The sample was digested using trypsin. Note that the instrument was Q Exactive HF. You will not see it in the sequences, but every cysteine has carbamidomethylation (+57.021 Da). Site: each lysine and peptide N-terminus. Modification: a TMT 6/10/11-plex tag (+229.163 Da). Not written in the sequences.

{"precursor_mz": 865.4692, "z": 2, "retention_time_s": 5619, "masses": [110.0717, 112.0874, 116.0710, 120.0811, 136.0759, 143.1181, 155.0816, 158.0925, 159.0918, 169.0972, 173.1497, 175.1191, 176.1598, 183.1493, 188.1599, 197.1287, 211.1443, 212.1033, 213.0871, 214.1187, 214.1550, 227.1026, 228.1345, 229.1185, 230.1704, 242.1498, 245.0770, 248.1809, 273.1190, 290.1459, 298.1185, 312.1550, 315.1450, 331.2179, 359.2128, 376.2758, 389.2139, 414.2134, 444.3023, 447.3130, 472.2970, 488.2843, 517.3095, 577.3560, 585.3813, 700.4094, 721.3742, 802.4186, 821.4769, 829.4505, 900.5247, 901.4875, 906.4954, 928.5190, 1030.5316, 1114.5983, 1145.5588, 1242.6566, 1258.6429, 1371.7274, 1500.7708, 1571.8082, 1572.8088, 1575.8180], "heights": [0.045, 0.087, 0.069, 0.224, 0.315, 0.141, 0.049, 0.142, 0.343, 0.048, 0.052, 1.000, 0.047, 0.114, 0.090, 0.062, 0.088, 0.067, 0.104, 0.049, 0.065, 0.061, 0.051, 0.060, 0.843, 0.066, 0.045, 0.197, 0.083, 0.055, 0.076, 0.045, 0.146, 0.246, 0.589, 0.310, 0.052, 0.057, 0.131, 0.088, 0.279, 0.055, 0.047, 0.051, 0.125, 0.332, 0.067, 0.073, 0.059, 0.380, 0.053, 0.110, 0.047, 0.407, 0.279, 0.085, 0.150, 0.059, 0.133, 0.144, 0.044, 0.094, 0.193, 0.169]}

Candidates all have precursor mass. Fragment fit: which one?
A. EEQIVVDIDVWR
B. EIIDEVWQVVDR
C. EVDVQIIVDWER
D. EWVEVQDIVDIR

EIIDEVWQVVDR (B).

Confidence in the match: 0.99
Fragment assignments:
- 112.0874: imm(R-NH3)
- 158.0925: y(1)-NH3
- 159.0918: imm(W)
- 175.1191: y(1)
- 228.1345: int(QV)
- 229.1185: int(ID)
- 230.1704: cleaved tag
- 245.0770: int(DE)
- 273.1190: y(2)-NH3
- 290.1459: y(2)
- 315.1450: int(WQ)
- 331.2179: a(1)
- 359.2128: b(1)
- 389.2139: y(3)
- 414.2134: int(VWQ)
- 444.3023: a(2)
- 472.2970: b(2)
- 488.2843: y(4)
- 585.3813: b(3)
- 700.4094: b(4)
- 802.4186: y(6)
- 829.4505: b(5)
- 900.5247: a(6)
- 901.4875: y(7)
- 928.5190: b(6)
- 1030.5316: y(8)
- 1114.5983: b(7)
- 1145.5588: y(9)
- 1242.6566: b(8)
- 1258.6429: y(10)
- 1371.7274: y(11)